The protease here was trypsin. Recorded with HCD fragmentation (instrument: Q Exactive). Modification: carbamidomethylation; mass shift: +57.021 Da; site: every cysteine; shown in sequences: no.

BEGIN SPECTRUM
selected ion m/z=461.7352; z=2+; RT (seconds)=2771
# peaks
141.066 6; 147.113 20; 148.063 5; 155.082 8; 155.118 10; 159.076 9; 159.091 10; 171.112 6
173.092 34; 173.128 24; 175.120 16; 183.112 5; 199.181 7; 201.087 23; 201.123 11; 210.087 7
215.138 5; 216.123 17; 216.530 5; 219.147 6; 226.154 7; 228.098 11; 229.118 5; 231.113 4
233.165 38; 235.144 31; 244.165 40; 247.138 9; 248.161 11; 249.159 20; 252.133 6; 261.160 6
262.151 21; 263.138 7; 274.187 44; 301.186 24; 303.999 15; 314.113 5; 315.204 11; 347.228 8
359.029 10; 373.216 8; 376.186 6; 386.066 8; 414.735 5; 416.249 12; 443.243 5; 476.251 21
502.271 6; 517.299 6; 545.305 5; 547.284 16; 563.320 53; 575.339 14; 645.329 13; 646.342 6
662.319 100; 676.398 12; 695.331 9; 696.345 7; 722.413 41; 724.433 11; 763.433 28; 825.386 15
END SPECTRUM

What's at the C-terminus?
It is asparagine (N).

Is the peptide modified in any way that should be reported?
No reportable modification.

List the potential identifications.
{"FIDATNKN": "probable"}

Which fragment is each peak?
ion	m/z
y4	476.251
y5	547.284
b2	261.160
b3	376.186
b6	662.319
a2	233.165

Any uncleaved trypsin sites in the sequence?
1 missed, following K7.

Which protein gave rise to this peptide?
Ankyrin repeat and sterile alpha motif domain-containing protein 1B (ANKS1B, F1MPD8), residues 1141 to 1148.

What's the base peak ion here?
m/z 662.319 corresponds to b6, i.e. the first 6 residues (FIDATN), charge 1+.